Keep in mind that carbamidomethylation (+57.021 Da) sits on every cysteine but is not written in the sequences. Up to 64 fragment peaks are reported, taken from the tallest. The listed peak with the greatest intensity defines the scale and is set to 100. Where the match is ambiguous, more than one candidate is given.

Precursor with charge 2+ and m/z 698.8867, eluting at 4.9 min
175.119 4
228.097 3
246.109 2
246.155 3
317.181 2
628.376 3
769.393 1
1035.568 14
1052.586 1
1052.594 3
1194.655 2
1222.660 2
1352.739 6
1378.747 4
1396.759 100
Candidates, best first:
1. TSGVPGNRPGSVIR (90%)
PTMs: none
Calculated monoisotopic mass: 1395.7583 Da
Mass error: +0.4 ppm
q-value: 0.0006
Measured neutral mass: 1395.759 Da
What each peak is: 175.119: y1, 628.376: y6, 1052.594: y10, 246.109: b3, 769.393: b8, 1222.660: b13, 1035.568: y10-NH3, 228.097: b3-H2O, 1194.655: a13, 1396.759: precursor

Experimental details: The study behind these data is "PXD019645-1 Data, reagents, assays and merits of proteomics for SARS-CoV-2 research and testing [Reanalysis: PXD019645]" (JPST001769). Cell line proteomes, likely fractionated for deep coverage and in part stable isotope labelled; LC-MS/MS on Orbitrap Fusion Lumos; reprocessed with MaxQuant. Digestion of the proteins employed trypsin. The measurements were made on Orbitrap Fusion Lumos.